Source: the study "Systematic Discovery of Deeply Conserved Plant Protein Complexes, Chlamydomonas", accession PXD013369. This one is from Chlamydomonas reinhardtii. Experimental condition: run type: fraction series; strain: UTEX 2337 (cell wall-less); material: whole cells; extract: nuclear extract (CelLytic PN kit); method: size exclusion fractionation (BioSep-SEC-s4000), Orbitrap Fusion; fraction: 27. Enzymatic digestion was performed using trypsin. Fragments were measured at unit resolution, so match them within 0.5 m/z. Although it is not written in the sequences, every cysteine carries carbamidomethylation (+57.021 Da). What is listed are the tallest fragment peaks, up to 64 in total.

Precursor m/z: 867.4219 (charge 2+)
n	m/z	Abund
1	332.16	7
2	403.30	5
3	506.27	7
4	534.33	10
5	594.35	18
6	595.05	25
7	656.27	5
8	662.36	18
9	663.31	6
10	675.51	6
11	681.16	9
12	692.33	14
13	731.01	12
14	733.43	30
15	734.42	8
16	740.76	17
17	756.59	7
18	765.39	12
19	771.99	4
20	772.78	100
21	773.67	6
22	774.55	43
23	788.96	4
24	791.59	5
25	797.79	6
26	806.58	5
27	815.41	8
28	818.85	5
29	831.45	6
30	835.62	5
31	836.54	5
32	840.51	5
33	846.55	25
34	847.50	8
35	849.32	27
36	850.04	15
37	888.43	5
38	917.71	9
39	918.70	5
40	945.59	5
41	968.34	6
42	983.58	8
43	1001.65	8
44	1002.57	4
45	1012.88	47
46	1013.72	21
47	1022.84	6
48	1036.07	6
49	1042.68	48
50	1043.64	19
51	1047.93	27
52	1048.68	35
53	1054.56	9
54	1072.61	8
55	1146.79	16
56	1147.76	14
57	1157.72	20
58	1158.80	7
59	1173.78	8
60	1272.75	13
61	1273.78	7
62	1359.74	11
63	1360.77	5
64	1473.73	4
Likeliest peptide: SVSTSDDPVLAQMAAGGK [99%]
PTMs: none
Theoretical neutral mass: 1732.8302 Da
Error: -0.5 ppm
Explained intensity: 41%
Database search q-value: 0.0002
Protein's organism: Chlamydomonas reinhardtii
Order taken from the database: S1-V2, G16-K18
Peaks accounted for: y(11) (1042.68) | y(16) 2+ (774.55) | y(8) (733.43) | y(9) (846.55) | y(12) (1157.72) | y(11) isotope (1043.64) | y(7) (662.36) | b(7) (692.33) | y(13) (1272.75) | y(15) 2+ (731.01) | y(14) (1359.74) | y(6) (534.33) | b(11)-H2O (1054.56) | y(8) isotope (734.42) | b(10) (1001.65) | b(10)-H2O (983.58) | y(9) isotope (847.50) | b(11) (1072.61) | y(13) isotope (1273.78) | y(12) isotope (1158.80) | y(4) (332.16) | y(7) isotope (663.31) | b(9) (888.43) | y(5) (403.30) | y(14) isotope (1360.77) | y(10) (945.59) | b(15) (1473.73) | b(10) isotope (1002.57)